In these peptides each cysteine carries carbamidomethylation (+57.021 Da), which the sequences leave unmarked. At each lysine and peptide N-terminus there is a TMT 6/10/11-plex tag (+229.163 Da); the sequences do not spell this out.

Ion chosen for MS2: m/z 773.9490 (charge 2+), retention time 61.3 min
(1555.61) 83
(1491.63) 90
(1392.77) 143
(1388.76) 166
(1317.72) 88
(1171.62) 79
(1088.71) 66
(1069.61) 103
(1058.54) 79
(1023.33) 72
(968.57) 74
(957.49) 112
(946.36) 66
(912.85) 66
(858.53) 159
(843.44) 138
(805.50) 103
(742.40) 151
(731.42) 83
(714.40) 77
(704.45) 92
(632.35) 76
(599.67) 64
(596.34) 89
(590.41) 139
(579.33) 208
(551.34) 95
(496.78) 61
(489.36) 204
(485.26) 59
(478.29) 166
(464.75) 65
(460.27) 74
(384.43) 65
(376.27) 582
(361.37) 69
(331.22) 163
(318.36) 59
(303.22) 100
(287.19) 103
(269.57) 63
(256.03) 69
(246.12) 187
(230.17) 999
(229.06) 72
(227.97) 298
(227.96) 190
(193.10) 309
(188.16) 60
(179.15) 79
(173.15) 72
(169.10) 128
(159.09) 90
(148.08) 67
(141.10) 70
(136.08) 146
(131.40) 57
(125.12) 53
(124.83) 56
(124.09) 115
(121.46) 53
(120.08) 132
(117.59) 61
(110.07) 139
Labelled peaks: 120.08 (imm(F)), 136.08 (imm(Y)), 230.17 (whole tag), 303.22 (a1), 331.22 (b1), 376.27 (y1), 460.27 (b2-H2O), 478.29 (b2), 489.36 (y2), 551.34 (a3), 579.33 (b3), 590.41 (y3), 704.45 (y4), 714.40 (a4), 742.40 (b4), 805.50 (y5), 843.44 (b5), 957.49 (b6), 968.57 (y6), 1058.54 (b7), 1069.61 (y7), 1171.62 (b8)
Proposed sequence: TFTYTNTLK (prob. 0.99)
Modified residues: only the fixed ones
Molecular formula: C66[13C]8H117N13[15N]2O20
Calculated monoisotopic mass: 1545.8808 Da
Precursor mass error: +1.7 ppm
Intensity explained: 50%
Backbone bonds with an ion: 8 of 8
Protein: Identity crisis (idc, Q9VDQ3)
Protein's organism: Drosophila melanogaster
Neutral mass: 1545.883 Da

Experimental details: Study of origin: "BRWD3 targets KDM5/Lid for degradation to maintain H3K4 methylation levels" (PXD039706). Sample source (organism): Drosophila melanogaster. The sample: material: embryos; time: 18-24 h after egg laying; extract: anti-HA immunoprecipitation; mixed conditions: BRWD3-HA IP and Oregon-R control IP, 3 replicates each. Digestion enzyme: trypsin. Instrument used: Orbitrap Fusion. Fragmentation used: HCD.